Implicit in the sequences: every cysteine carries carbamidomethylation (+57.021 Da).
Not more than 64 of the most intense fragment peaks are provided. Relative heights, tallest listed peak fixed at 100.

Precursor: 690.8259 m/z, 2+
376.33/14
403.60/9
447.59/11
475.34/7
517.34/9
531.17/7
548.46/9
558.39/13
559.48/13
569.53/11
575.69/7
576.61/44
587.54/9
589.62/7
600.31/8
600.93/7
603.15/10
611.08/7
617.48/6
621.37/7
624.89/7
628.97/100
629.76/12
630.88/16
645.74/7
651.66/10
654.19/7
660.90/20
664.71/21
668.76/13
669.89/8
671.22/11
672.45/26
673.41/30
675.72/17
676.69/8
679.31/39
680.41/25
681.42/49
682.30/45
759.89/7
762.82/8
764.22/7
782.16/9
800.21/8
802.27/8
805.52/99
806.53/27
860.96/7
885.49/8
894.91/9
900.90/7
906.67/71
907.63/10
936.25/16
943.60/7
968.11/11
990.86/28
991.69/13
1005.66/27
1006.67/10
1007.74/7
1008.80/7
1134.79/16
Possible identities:
1. FVEVTPAM[Oxidation]DEAR (0.50)
2. FVEVTPSMDEAR (0.25)
3. something unlisted (0.25)
More than one sequence is compatible with the scan.
Measured neutral mass: 1379.637 Da
Peak assignments, taking the likeliest candidate:
376.33/14 b3
403.60/9 y7^2
447.59/11 ?
475.34/7 b4
517.34/9 ?
531.17/7 ?
548.46/9 a5
558.39/13 b5-H2O
559.48/13 ?
569.53/11 ?
575.69/7 ?
576.61/44 b5
587.54/9 ?
589.62/7 ?
600.31/8 ?
600.93/7 ?
603.15/10 ?
611.08/7 ?
617.48/6 y11^2
621.37/7 ?
624.89/7 ?
628.97/100 ?
629.76/12 ?
630.88/16 ?
645.74/7 ?
651.66/10 ?
654.19/7 ?
660.90/20 ?
664.71/21 ?
668.76/13 ?
669.89/8 ?
671.22/11 ?
672.45/26 ?
673.41/30 b6
675.72/17 ?
676.69/8 ?
679.31/39 ?
680.41/25 ?
681.42/49 precursor-H2O^2
682.30/45 ?
759.89/7 ?
762.82/8 ?
764.22/7 ?
782.16/9 ?
800.21/8 ?
802.27/8 ?
805.52/99 y7
806.53/27 y7 iso1
860.96/7 ?
885.49/8 ?
894.91/9 ?
900.90/7 ?
906.67/71 y8
907.63/10 y8 iso1
936.25/16 ?
943.60/7 ?
968.11/11 ?
990.86/28 ?
991.69/13 ?
1005.66/27 y9
1006.67/10 ?
1007.74/7 ?
1008.80/7 ?
1134.79/16 y10

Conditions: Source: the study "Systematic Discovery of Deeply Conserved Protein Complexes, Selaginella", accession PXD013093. In terms of species, the sample is from Selaginella moellendorffii. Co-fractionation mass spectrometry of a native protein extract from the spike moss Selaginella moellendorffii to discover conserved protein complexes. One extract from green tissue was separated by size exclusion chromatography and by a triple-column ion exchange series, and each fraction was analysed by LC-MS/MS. Sample details: run type: fraction series; material: green tissue; extract: native protein extract, size exclusion chromatography; fraction: SEC fraction 30. For digestion, trypsin was used. What were the spectra measured on? Orbitrap Fusion Lumos. MS2 resolution: low (0.5 m/z tolerance).